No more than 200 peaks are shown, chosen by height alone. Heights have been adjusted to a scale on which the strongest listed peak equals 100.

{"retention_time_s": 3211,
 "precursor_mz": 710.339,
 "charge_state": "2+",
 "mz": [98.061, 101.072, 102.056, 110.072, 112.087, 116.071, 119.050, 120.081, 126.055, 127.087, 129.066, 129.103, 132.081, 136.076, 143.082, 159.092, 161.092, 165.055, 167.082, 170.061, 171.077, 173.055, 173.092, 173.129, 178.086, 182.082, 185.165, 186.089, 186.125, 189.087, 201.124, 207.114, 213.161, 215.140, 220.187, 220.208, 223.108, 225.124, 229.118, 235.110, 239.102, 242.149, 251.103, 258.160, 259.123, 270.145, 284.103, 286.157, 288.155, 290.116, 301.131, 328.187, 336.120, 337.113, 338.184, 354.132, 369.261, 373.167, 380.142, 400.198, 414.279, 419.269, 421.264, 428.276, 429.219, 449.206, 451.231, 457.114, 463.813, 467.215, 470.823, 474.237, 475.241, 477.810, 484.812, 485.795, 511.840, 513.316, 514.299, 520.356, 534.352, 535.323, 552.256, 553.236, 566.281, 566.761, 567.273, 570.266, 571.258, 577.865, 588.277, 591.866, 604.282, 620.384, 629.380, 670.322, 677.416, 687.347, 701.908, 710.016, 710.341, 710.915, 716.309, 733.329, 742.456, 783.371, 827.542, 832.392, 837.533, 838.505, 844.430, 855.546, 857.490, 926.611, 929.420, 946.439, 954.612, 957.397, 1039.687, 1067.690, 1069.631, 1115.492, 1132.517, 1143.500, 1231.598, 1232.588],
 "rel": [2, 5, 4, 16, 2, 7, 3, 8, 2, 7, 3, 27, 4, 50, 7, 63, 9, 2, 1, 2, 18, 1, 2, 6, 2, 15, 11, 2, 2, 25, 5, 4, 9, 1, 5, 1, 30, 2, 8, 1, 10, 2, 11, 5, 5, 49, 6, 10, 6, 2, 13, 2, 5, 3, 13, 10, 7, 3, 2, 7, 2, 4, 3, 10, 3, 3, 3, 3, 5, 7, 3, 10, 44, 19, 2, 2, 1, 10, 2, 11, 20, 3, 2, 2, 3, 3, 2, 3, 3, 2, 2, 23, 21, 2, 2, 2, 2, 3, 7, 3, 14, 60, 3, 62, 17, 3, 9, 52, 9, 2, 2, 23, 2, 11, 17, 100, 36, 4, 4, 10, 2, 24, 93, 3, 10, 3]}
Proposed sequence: STVWNVEEHRY (0.99)
PTMs: none | Elemental formula: C63H90N18O20 | Calculated monoisotopic mass: 1418.6579 Da | Explained intensity: 58% | Bond coverage: 9 of 10 | Taxon: Homo sapiens | Residues the ladder does not order: S1-T2
Peak identities:
182.082: y1
338.184: y2
475.241: y3
604.282: y4
733.329: y5
832.392: y6
946.439: y7
1132.517: y8
566.761: y8 2+
1231.598: y9
189.087: b2
288.155: b3
474.237: b4
588.277: b5
687.347: b6
716.309: y5-NH3
929.420: y7-NH3
1115.492: y8-NH3
171.077: b2-H2O
270.145: b3-H2O
570.266: b5-H2O
571.258: b5-NH3
670.322: b6-NH3
161.092: a2
710.341: precursor 2+
173.129: internal-TV-CO
201.124: internal-TV
229.118: internal-VE
258.160: internal-VW-CO
286.157: internal-VW
301.131: internal-WN
400.198: internal-VWN
552.256: internal-EEHR
102.056: immonium E
110.072: immonium H
112.087: immonium R-NH3
136.076: immonium Y
159.092: immonium W
Apparently also in the isolation window: KLRDTKIVIDGY (2+, m/z 710.91): y2 239.102, y3 354.132, y4 467.215, b4 513.316, y5 566.281, b6 742.456, b7 855.546, b8 954.612, b9 1067.690

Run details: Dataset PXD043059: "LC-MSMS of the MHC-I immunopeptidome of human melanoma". Biological source: Homo sapiens. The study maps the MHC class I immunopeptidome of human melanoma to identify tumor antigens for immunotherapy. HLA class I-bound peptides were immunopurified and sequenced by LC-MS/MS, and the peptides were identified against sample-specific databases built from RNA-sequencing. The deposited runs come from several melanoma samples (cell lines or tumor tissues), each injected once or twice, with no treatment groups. Sample details: extract: MHC class I immunoprecipitated peptides. No protease was added before measurement. Mass spectrometer: orbitrap.